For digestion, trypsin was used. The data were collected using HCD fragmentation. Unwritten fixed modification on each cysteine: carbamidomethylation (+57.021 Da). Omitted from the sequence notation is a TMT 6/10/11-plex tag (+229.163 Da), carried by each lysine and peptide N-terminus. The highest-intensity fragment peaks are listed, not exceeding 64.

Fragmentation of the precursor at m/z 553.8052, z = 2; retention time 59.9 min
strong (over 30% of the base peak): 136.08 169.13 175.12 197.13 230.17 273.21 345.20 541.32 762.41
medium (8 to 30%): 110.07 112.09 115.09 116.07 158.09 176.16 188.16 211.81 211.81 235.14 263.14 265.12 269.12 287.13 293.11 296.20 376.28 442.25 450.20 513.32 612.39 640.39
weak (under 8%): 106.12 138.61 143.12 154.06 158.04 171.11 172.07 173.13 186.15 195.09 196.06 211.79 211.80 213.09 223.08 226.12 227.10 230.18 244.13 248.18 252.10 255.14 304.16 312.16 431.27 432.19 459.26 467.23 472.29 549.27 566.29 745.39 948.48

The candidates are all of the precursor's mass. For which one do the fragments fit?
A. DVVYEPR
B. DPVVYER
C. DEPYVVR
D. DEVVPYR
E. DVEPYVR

DPVVYER, labeled B.

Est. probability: 0.99
Peak identities:
112.09 imm(R-NH3)
136.08 imm(Y)
158.09 y1-NH3
169.13 int(PV-CO)
175.12 y1
197.13 int(PV)
230.17 whole tag
235.14 int(VY-CO)
263.14 int(VY)
265.12 int(YE-CO)
287.13 y2-NH3
293.11 int(YE)
296.20 int(PVV)
304.16 y2
345.20 b1
442.25 b2
450.20 y3-NH3
459.26 int(PVVY)
467.23 y3
513.32 a3
541.32 b3
549.27 y4-NH3
566.29 y4
612.39 a4
640.39 b4
745.39 y6-NH3
762.41 y6